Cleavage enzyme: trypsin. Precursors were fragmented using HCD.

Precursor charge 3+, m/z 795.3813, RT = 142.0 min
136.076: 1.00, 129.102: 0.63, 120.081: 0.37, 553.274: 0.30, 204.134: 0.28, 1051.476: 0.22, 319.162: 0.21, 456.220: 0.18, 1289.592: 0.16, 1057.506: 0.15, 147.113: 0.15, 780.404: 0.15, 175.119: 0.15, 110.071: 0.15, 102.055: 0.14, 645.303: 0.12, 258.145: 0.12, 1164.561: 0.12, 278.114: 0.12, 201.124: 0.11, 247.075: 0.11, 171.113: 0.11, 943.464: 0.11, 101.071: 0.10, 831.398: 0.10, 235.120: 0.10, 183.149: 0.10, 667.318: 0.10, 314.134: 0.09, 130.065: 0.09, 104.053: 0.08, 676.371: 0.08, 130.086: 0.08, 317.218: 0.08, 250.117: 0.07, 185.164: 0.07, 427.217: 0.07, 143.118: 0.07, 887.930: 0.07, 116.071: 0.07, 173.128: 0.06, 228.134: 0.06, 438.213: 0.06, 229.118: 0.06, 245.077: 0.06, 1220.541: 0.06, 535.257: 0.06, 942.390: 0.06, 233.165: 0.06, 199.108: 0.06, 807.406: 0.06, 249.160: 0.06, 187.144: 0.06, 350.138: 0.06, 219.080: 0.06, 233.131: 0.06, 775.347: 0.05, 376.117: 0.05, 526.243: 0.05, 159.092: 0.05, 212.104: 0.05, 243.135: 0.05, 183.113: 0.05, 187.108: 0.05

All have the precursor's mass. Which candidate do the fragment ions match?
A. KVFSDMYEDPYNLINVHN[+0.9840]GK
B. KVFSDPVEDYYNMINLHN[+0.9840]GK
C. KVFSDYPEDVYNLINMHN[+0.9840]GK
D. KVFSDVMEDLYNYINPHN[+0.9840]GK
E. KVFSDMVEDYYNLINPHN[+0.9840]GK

D, namely KVFSDVMEDLYNYINPHN[+0.9840]GK. The number of matched b and y ions is 4 for A, 4 for B, 4 for C, 14 for D and 10 for E.

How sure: very strong, 99%
Interpreted peaks: 147.113 is y1; 204.134 is y2; 319.162 is y3; 456.220 is y4; 553.274 is y5; 667.318 is y6; 780.404 is y7; 943.464 is y8; 1057.506 is y9; 676.371 is b6; 807.406 is b7; 1051.476 is b9; 526.243 is b9++; 1164.561 is b10; 129.102 is y1-H2O; 130.086 is y1-NH3; 187.108 is y2-NH3; 438.213 is y4-H2O; 201.124 is DL-CO internal; 212.104 is NP internal; 228.134 is IN internal; 229.118 is DL internal; 235.120 is PH internal; 245.077 is ED internal; 250.117 is YN-CO internal; 278.114 is YN internal; 350.138 is FSD internal; 376.117 is MED internal; 102.055 is immonium E; 104.053 is immonium M; 110.071 is immonium H; 120.081 is immonium F; 136.076 is immonium Y